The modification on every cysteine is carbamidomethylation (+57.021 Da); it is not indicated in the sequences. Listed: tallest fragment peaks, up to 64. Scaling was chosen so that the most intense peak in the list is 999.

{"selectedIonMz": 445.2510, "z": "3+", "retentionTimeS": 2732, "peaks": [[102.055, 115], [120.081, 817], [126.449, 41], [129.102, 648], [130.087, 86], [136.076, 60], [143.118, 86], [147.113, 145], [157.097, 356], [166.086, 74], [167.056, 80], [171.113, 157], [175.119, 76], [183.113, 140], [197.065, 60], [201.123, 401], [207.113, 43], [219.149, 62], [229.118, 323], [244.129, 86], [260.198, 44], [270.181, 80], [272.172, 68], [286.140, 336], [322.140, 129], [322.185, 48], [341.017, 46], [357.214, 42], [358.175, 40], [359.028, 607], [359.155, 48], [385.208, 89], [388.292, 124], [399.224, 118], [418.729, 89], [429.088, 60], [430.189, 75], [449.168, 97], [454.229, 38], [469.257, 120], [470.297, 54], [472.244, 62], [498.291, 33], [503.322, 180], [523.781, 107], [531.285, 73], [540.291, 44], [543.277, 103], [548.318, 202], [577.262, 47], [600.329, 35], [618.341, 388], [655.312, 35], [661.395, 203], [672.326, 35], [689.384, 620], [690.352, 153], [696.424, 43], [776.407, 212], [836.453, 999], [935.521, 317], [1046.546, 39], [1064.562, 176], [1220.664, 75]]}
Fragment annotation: 147.113 = y1 +K, 260.198 = y2 +I, 388.292 = y3 +K, 503.322 = y4 +D, 618.341 = y5 +D, 689.384 = y6 +A, 836.453 = y7 +F, 418.729 = y7(2+), 935.521 = y8 +V, 1064.562 = y9 +E, 1220.664 = y11 +GV, 171.113 = b2 +LG, 270.181 = b3 +V, 399.224 = b4 +E, 498.291 = b5 +V, 129.102 = y1-H2O, 130.087 = y1-NH3, 600.329 = y5-H2O, 1046.546 = y9-H2O, 523.781 = y9-H2O(2+), 143.118 = a2, 470.297 = a5, 157.097 = internal-GV, 201.123 = internal-VE-CO, 229.118 = internal-VE, 244.129 = internal-DK, 286.140 = internal-GVE, 357.214 = internal-DKI, 359.155 = internal-DDK, 385.208 = internal-GVEV, 449.168 = internal-FADD, 472.244 = internal-DDKI, 102.055 = imm(E), 120.081 = imm(F)
Best hit: LGVEVFADDKIK
ID confidence: high, 99%
Elemental formula: C61H100N14O19
Calculated mass: 1332.7289 Da
Mass error: +1.7 ppm
Share of listed intensity explained: 71%
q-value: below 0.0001
Protein: CNH domain-containing protein (SMACR_04462, A0A8S9A021)
Residues the ladder does not order: none

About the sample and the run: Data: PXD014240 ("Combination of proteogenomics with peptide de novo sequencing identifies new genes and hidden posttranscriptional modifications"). The analysed material came from Sordaria macrospora. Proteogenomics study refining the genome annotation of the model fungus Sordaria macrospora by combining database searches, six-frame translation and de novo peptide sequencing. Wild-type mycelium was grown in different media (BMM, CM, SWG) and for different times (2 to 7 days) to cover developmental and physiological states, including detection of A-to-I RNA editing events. Sample details: strain: R19027 (wild type); genotype: wild type; genome: PRJNA391581; material: mycelium; time: 7 days; medium: BMM liquid medium; method: trypsin digestion, pH 8. The peptides result from digestion with trypsin.